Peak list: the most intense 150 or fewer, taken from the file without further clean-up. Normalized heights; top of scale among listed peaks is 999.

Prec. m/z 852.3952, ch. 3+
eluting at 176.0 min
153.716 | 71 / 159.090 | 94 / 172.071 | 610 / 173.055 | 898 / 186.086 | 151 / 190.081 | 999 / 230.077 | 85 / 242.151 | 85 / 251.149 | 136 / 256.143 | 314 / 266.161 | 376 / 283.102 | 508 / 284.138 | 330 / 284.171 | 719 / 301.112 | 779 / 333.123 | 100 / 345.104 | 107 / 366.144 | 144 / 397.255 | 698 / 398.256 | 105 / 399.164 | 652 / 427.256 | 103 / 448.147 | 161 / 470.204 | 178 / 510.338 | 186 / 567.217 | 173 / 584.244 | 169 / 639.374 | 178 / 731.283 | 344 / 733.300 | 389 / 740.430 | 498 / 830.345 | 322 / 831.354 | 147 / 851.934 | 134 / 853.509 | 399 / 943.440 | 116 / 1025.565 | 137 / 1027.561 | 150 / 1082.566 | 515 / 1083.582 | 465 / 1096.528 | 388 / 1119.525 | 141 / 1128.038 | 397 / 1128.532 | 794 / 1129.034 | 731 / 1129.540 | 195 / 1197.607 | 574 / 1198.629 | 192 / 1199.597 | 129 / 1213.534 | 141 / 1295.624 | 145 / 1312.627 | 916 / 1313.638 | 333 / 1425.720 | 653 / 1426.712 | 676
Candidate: DGQPWDANM[Oxidation]VLDDGGDLTEILHK [99%]
Modifications: oxidation on M9
Molecular formula: C109H167N29O40S
Precursor mass error: -0.3 ppm
Bonds covered: 14 of 22
Measured neutral mass: 2554.164 Da
Residues whose order the peaks leave open: D1-G2, P4-W5, D6-V10, G15-D16, H22-K23
Matched peaks:
284.171,y2
397.255,y3
510.338,y4
639.374,y5
740.430,y6
427.256,y7++
1025.565,y9
1082.566,y10
1197.607,y11
1312.627,y12
1425.720,y13
1128.038,y20++
173.055,b2
301.112,b3
584.244,b5
266.161,y2-H2O
1295.624,y12-NH3
1119.525,y20-NH3++
283.102,b3-H2O
567.217,b5-NH3
186.086,int GQ
230.077,int DGG
251.149,int LH
256.143,int PW-CO
284.138,int PW
333.123,int ANM[Oxidation]
345.104,int DDGG
399.164,int PWD
448.147,int DANM[Oxidation]
470.204,int PWDA
731.283,int PWDANM[Oxidation]
159.090,immonium W
398.256,y3 M+1
1128.532,y20++ M+1
1129.034,y20++ M+2
1129.540,y20++ M+3
1313.638,y12 M+1
1426.712,y13 M+1

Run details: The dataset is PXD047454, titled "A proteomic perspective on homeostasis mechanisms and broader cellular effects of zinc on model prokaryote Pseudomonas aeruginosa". The sample was obtained from Pseudomonas aeruginosa PAO1. The digesting enzyme was trypsin. Mass spectrometer used: Q Exactive.